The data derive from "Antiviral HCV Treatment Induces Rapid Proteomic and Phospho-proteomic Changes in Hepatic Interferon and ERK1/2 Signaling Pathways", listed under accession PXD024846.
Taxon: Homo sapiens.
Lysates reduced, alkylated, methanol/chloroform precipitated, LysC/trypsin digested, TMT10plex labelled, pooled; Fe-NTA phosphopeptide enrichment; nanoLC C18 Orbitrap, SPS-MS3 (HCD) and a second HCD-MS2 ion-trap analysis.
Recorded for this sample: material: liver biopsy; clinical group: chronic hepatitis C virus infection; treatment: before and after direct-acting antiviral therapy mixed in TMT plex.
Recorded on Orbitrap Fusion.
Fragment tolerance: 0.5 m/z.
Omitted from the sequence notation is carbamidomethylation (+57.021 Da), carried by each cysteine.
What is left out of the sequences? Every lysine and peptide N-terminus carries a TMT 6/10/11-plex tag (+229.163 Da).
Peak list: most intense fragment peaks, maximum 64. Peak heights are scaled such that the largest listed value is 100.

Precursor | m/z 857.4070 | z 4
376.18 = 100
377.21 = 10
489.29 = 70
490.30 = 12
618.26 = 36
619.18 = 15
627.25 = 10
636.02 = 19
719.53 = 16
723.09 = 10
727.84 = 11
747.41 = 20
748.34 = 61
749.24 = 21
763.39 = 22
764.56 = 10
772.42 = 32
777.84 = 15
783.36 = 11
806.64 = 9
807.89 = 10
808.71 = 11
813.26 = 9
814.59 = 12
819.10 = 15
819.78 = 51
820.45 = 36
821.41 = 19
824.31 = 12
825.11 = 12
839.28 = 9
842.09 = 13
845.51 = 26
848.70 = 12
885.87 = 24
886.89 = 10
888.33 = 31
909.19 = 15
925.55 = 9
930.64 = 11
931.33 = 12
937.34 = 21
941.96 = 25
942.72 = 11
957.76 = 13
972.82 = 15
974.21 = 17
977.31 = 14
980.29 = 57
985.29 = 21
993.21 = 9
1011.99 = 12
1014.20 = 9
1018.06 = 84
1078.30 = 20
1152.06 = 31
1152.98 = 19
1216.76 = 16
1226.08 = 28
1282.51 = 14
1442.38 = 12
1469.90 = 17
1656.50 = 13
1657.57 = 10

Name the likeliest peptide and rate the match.
1) EFLEPDS(ph)WETLDQQQFFTEEELK: very likely
2) EFLEPDSWET(ph)LDQQQFFTEEELK: long shot
The peaks do not settle the modification site.

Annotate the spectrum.
m/z 376.18: y1
m/z 377.21: y1 13C
m/z 489.29: y2
m/z 490.30: y2 13C
m/z 618.26: y3
m/z 619.18: y3 13C
m/z 747.41: y4
m/z 748.34: b4
m/z 749.24: b4 13C
m/z 772.42: b10^2
m/z 819.78: b11-H2O^2
m/z 845.51: b5
m/z 885.87: y12^2
m/z 993.21: y14^2
m/z 1078.30: b15^2
m/z 1152.06: b16^2
m/z 1282.51: y18-H2O^2
m/z 1469.90: b21^2

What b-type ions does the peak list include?
b4, b5, b10, b15, b16 and b21.

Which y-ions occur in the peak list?
y1, y2, y3, y4, y12 and y14.

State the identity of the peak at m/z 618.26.
Peak m/z 618.26 -> y3: the last 3 residues (ELK), charge 1+.

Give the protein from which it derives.
Nucleobindin-2 (NUCB2, P80303), residues 326 to 348.